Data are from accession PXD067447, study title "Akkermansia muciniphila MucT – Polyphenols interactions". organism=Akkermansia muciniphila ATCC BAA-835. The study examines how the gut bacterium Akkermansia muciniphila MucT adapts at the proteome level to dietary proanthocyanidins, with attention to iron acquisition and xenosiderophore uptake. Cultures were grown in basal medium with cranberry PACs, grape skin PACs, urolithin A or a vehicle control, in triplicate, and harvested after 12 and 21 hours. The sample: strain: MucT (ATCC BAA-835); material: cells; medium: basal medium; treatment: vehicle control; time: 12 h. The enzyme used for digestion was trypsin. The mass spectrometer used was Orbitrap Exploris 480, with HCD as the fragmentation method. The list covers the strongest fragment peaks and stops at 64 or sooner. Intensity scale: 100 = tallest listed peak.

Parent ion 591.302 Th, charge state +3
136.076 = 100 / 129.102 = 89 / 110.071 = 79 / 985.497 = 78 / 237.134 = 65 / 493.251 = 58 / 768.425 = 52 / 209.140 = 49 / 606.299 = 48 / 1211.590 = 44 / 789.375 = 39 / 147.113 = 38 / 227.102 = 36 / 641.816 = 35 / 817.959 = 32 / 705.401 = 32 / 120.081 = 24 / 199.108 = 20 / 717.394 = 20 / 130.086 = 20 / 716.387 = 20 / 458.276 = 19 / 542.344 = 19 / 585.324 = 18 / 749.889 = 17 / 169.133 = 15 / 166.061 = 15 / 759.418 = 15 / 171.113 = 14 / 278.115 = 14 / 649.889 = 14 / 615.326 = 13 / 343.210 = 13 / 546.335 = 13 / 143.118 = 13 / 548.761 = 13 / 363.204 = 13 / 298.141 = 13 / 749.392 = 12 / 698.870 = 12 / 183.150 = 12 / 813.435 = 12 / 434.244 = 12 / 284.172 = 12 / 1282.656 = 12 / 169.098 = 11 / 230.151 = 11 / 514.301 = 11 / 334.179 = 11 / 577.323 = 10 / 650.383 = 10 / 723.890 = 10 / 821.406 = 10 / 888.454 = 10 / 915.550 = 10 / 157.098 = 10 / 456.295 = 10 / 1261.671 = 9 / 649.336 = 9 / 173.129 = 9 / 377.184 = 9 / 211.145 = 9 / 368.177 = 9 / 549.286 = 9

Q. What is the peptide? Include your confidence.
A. VGYGIAPEPVC[+71.0371]SMLHK
Confidence in the match: 90%

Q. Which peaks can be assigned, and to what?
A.
imm. H	110.07
a2	129.10
y1-NH3	130.09
imm. Y	136.08
GI-CO internal	143.12
y1	147.11
b2	157.10
AP internal	169.10
GI internal	171.11
PE-CO internal	199.11
PE internal	227.10
GYG internal	278.12
y2	284.17
APE internal	298.14
b4	377.18
y8(2+)	493.25
y10(2+)	606.30
y5	615.33
y11(2+)	641.82
y6	789.38
y8	985.50
y10	1211.59